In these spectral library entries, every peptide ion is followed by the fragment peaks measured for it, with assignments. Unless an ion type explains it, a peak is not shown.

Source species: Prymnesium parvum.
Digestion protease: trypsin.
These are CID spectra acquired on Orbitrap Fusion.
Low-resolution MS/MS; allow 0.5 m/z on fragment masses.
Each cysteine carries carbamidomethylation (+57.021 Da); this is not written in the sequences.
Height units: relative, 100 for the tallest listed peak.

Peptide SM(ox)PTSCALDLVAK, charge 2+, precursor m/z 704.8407
218.14 2 y_2
235.10 13 b_2
317.17 2 y_3
430.30 3 y_4
545.35 5 y_5
587.82 59 y_11++
695.83 24 parent-H2O++
864.28 2 b_8
889.50 4 y_8
976.60 8 y_9
979.46 3 b_9
1156.61 2 y_11-H2O
1174.69 100 y_11
1175.53 2 y_11 iso1
1191.58 5 b_11
Reliability: 99%

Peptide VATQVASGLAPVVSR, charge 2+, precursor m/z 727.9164
262.24 10 y_2
361.21 8 y_3
481.33 7 b_5-H2O
482.24 8 b_5-NH3
499.29 22 b_5
552.36 6 b_6-H2O
553.28 6 b_6-NH3
557.33 100 y_5
570.34 15 b_6
628.43 60 y_6
639.36 9 b_7-H2O
640.35 9 b_7-NH3
657.30 11 b_7
686.46 6 a_8
696.34 8 b_8-H2O
714.38 12 b_8
715.28 7 b_8 iso1
719.39 47 parent-H2O++
719.89 32 parent-NH3++
741.51 14 y_7
798.51 21 y_8
810.42 12 b_9-NH3
827.42 28 b_9
880.40 8 b_10-H2O
881.53 13 b_10-NH3
885.58 17 y_9
898.51 43 b_10
956.62 34 y_10
Reliability: 99%

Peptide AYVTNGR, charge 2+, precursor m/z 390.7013
136.08 13 Y immonium
175.12 7 y_1
207.14 44 a_2
235.09 60 b_2
334.20 29 b_3
346.29 9 y_3
381.70 37 parent-H2O++
417.24 3 b_4-H2O
435.16 5 b_4
447.27 51 y_4
546.37 100 y_5
Reliability: 95%

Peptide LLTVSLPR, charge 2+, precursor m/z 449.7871
157.05 8 y_1-H2O
199.18 16 a_2
227.27 22 b_2
272.20 7 y_2
328.24 8 b_3
427.18 10 b_4
440.76 100 parent-H2O++
472.27 16 y_4
514.33 4 b_5
571.39 7 y_5
609.39 4 b_6-H2O
672.37 50 y_6
Reliability: 99%

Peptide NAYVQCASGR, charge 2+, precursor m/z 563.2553
175.12 9 y_1
186.11 20 b_2
232.17 17 y_2
319.08 13 y_3
332.26 6 b_3-NH3
349.12 84 b_3
389.18 15 y_7++
448.22 50 b_4
470.75 25 y_8++
548.26 10 a_5
550.31 34 y_5
554.30 100 parent-H2O++
678.35 93 y_6
679.32 6 y_6 iso1
777.39 100 y_7
807.34 12 b_7
894.42 10 b_8
940.48 59 y_8
Reliability: 99%